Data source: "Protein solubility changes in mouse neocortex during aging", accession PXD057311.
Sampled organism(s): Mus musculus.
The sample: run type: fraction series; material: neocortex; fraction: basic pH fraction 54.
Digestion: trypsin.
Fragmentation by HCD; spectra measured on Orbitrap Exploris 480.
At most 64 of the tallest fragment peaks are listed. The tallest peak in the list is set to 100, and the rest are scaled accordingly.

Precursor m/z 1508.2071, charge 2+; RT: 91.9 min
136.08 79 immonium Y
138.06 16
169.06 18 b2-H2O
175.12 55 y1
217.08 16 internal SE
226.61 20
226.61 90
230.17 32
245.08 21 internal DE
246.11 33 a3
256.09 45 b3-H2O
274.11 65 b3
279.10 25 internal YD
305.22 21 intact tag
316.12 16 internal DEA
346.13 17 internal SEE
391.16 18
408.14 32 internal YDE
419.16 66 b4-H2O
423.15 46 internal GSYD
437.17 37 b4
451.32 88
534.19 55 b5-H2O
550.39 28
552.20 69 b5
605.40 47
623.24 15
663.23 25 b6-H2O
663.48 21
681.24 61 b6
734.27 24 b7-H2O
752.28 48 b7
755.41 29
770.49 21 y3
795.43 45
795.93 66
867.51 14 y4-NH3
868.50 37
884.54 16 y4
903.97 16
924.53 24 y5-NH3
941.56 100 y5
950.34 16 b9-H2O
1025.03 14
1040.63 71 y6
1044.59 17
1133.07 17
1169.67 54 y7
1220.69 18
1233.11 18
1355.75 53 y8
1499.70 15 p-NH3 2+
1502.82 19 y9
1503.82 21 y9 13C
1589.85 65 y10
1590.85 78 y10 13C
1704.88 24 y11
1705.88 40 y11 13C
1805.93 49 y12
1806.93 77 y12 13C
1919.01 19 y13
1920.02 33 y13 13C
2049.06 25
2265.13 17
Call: [Acetyl]-SGSYDEASEEITDSFWEVGNYK[TMTpro]R (99%)
Mods: acetylation on the N-terminus and a TMTpro tag on K22
Chemical formula: C126[13C]7H192N30[15N]2O48
Calculated monoisotopic mass: 3014.3742 Da
Bonds covered: 17 of 22
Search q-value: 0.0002
Source protein: Protein kinase C and casein kinase substrate in neurons protein 1 (Pacsin1, Q61644)
Position in protein: 2-24